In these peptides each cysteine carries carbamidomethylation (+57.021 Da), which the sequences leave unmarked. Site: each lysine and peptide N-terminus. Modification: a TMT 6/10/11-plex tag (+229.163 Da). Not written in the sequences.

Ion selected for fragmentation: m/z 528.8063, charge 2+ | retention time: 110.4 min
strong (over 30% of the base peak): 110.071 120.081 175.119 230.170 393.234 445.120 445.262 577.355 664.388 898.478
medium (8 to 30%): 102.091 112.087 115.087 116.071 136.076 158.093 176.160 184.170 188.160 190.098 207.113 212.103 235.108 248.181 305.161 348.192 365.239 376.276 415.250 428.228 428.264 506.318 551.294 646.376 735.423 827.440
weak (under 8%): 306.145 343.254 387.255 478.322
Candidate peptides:
1) YIASAFR | 0.99
Precursor error: +1.3 ppm; Intensity explained: 54%; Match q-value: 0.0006; Termini: one end was not made by the enzyme; Order not shown by the fragments: none
Explained peaks:
112.087 imm R-NH3
120.081 imm F
136.076 imm Y
158.093 y1-NH3
175.119 y1
230.170 whole tag
305.161 y2-NH3
306.145 int SAF
365.239 a1
393.234 b1
478.322 a2
506.318 b2
551.294 y5
577.355 b3
646.376 b4-H2O
664.388 b4
735.423 b5

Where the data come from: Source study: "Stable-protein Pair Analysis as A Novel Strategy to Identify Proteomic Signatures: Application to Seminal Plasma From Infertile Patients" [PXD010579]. The specimen is from Homo sapiens. Recorded for this sample: material: seminal plasma. Digested with trypsin. Instrument: LTQ Orbitrap Velos; fragmentation: HCD.